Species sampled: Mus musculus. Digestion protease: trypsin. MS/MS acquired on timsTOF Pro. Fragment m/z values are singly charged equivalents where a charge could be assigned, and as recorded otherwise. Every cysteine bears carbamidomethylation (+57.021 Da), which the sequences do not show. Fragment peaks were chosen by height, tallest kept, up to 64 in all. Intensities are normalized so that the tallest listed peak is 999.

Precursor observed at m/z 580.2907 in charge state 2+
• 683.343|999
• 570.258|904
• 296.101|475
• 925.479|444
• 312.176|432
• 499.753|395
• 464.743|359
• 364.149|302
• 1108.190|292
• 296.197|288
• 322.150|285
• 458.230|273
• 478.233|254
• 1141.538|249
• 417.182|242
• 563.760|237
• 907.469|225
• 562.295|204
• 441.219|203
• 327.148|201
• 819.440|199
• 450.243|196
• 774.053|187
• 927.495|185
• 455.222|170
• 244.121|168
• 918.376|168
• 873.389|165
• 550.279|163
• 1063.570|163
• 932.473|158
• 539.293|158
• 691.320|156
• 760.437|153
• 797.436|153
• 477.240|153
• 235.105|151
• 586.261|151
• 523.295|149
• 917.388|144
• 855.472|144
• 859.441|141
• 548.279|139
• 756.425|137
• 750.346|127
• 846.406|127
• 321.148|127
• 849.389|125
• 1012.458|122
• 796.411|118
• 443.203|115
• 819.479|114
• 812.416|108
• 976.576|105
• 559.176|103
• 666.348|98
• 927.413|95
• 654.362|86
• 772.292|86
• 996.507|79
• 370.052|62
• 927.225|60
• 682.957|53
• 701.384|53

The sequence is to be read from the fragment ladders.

Neutral mass 1158.567 Da (precursor m/z 580.2907, 2+).

y series from the C-terminal end, starting value H2O + H+ (19.018):
y2 312.176: +293.158 = a gap that may be H + R (this step gives no order)
y3 441.219: +129.043 = E
y4 570.258: +129.039 = E
y5 683.343: +113.085 = L/I
y7 925.479: +242.136 = a gap that may be E + L/I, or K + N (this step gives no order)
y8 996.507: +71.028 = A
From: last y ion; to: whole peptide (MH+); difference: 163.07 = Y

Reading from the N-terminal end, the b series starts at a proton (1.007):
b2 235.105: +234.098 = a gap that may be A + Y, or F + S, or H + P (this step gives no order)
b3 364.149: +129.044 = E

Joining the ladders at b 364.149 and y 683.343: 113.09 = L/I

The steps fix YAELLEE{293.158}, where a mass stands for residues that they leave open. I and L are not distinguished.

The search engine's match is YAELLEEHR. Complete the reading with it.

- HR: calculated 293.160, observed 293.158
Its calculated mass is 1158.567 Da, and the precursor gives 1158.567.

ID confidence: 99%
Assignments:
235.105 → b2
312.176 → y2
364.149 → b3
441.219 → y3
570.258 → y4
683.343 → y5
907.469 → y7-H2O
925.479 → y7
996.507 → y8